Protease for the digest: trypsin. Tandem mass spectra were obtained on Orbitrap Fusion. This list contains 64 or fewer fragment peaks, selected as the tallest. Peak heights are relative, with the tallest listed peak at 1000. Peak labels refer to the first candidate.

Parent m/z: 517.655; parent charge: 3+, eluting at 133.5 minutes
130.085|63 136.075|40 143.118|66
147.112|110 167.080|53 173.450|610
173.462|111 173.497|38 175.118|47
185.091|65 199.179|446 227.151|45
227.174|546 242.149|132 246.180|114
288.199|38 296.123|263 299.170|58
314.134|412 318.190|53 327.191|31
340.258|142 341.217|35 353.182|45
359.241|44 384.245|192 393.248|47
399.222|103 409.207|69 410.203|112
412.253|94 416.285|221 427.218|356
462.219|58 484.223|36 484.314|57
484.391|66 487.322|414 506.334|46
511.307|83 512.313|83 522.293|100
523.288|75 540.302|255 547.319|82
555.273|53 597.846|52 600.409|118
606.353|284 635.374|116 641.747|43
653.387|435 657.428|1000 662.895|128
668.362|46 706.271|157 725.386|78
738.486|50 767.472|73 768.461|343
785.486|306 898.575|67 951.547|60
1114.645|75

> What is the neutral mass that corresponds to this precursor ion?
1549.943 Da; that is (m/z − 1.00728) times 3.

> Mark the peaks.
147.112,y1
246.180,y2
416.285,y4
487.322,y5
600.409,y6
657.428,y7
785.486,y8
393.248,y8(2+)
898.575,y9
1114.645,y11
606.353,y12(2+)
662.895,y13(2+)
227.174,b2
340.258,b3
653.387,b6
951.547,b9
130.085,y1-17
768.461,y8-17
597.846,y12-17(2+)
506.334,b5-18
635.374,b6-18
199.179,a2
167.080,internal-PS-18
185.091,internal-PS
242.149,internal-IQ
296.123,internal-PSE-18
299.170,internal-IQG
314.134,internal-PSE
341.217,internal-AGLV
412.253,internal-IQGI
427.218,internal-IPSE
555.273,internal-PSEIQ

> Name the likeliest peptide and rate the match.
IIIPSEIQGIAGLVK
Confidence: confident

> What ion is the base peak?
You are looking at y7 at m/z 657.428, which corresponds to the last 7 residues (GIAGLVK), charge 1+.

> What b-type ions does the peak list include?
b2, b3, b6 and b9.

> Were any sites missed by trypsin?
The peptide contains none.

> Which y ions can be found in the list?
y1, y2, y4, y5, y6, y7, y8, y9, y11, y12 and y13.